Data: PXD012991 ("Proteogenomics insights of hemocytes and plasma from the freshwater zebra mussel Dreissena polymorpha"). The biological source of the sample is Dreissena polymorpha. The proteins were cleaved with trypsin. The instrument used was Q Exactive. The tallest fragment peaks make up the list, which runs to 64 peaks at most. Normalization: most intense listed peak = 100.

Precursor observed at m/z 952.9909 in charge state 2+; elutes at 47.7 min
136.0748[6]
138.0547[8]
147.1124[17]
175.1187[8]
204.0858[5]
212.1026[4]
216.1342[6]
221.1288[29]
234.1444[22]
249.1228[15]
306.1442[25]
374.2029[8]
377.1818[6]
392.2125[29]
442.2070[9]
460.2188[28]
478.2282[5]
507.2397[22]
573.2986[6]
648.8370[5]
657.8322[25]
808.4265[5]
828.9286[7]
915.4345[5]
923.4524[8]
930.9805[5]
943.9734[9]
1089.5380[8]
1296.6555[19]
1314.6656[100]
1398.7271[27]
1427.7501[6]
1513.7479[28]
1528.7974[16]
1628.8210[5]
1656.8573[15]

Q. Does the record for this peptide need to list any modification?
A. No modification to report.

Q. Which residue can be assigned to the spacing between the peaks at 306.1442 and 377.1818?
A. Taking the difference yields 71.0376, in agreement with alanine (A), residue mass 71.0371.

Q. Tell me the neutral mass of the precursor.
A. From (m/z − 1.00728) × 2 we get 1903.967 Da.

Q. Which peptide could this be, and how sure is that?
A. TFGATIPQRPTLDDGTSK
Certainty: 99%

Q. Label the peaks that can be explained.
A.
y1 147.11
y2 234.14
y4 392.21
y5 507.24
y10 1089.54
y12 1314.67
y12²⁺ 657.83
y13 1427.75
y14 1528.80
y16 1656.86
y16²⁺ 828.93
b2 249.12
b3 306.14
b4 377.18
b5 478.23
b13 1398.73
b14 1513.75
y2-H2O 216.13
y4-H2O 374.20
y9-H2O 915.43
y12-H2O 1296.66
y12-H2O²⁺ 648.84
b5-H2O 460.22
b6-H2O 573.30
a2 221.13
prec-H2O²⁺ 943.97

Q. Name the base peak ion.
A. Peak m/z 1314.6656 -> y12: the last 12 residues (PQRPTLDDGTSK), charge 1+.

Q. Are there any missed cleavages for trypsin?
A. Zero missed sites.